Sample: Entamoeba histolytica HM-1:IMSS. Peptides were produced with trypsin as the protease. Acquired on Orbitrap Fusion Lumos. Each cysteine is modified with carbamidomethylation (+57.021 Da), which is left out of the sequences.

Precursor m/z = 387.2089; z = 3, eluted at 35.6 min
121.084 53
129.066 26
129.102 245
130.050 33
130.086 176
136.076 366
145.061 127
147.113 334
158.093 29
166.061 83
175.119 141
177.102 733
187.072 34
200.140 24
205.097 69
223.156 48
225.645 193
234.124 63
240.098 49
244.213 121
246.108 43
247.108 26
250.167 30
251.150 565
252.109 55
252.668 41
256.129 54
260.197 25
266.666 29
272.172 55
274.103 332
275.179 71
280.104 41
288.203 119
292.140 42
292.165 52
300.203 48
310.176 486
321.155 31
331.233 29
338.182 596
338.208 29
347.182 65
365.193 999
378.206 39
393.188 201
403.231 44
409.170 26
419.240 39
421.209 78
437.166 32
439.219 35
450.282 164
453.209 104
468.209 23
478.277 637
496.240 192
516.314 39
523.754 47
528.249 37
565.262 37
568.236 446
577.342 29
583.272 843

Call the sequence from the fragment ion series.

In neutral form, the 3+ precursor at m/z 387.2089 has a mass of 1158.605 Da.

y-ion series, C-terminus onward, starting at 19.018 (water plus a proton):
y1 147.113: +128.095 = K
y2 310.176: +163.063 = Y
y3 439.219: +129.043 = E
y4 496.240: +57.021 = G
y5 583.272: +87.032 = S
From: last y ion; to: whole peptide (MH+); difference: 576.34 = an unresolved gap

From the N-terminus, the b series, with one proton (1.007) as its origin:
b2 251.150: +250.143 = a mass that would fit H + L/I
b3 365.193: +114.043 = N
b4 478.277: +113.084 = L/I
b5 577.342: +99.065 = V

Sequence with mass gaps: {250.143}NLVSGEYK. L = Leu or Ile.

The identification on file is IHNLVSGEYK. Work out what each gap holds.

250.143: IH, 250.143 by calculation
The whole peptide comes to 1158.603 Da, against 1158.605 measured.

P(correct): 99%
Fragment annotation: 129.102 = y_1-H2O+; 130.086 = y_1-NH3+; 136.076 = imm Y; 145.061 = internal-SG; 147.113 = y_1+; 187.072 = internal-GE; 223.156 = a_2+; 251.150 = b_2+; 252.109 = internal-HN; 274.103 = internal-SGE; 292.140 = y_5++; 292.165 = y_2-H2O+; 310.176 = y_2+; 347.182 = b_3-H2O+; 365.193 = b_3+; 421.209 = y_3-H2O+; 437.166 = internal-SGEY; 439.219 = y_3+; 450.282 = a_4+; 478.277 = b_4+; 496.240 = y_4+; 565.262 = y_5-H2O+; 577.342 = b_5+; 583.272 = y_5+